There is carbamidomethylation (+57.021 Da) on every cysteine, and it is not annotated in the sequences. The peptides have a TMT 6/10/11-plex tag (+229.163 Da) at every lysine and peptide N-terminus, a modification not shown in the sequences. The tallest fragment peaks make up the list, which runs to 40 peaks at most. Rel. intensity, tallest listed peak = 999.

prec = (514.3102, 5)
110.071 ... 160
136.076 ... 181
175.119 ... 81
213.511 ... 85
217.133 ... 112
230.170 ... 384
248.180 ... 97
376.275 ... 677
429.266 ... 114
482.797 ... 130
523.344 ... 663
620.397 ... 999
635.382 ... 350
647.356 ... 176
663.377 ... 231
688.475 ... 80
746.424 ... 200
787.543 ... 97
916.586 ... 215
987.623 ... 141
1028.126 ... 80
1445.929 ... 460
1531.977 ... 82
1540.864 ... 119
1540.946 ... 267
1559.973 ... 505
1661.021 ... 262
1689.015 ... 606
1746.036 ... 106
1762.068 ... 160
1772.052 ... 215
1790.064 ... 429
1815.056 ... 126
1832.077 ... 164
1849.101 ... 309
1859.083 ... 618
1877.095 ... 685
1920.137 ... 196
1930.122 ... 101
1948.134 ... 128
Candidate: TKVEATKNETSAPFK, very strong
Mods: only the fixed ones; Molecular formula: C104[13C]16H199N23[15N]4O33; Error: +0.2 ppm
Peak annotations:
whole tag: 230.17
y1: 376.28
y2: 523.34
y3: 620.40
b2: 688.48
b3: 787.54
b4: 916.59
b5: 987.62
b7: 1445.93
a8: 1531.98
b8: 1559.97
a9: 1661.02
b9: 1689.02
a10: 1762.07
b10-18: 1772.05
b10: 1790.06
a11: 1849.10
b11-18: 1859.08
b11: 1877.10
a12: 1920.14
b12-18: 1930.12
b12: 1948.13

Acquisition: Source species: Homo sapiens. Conditions of this sample: material: esophageal biopsy; multiplexed: Barrett's esophagus, paired adjacent normal and non-Barrett's control biopsies. Digestion was done with trypsin. The instrument used was Q Exactive HF-X. Fragment m/z values are singly charged equivalents where a charge could be assigned, and as recorded otherwise.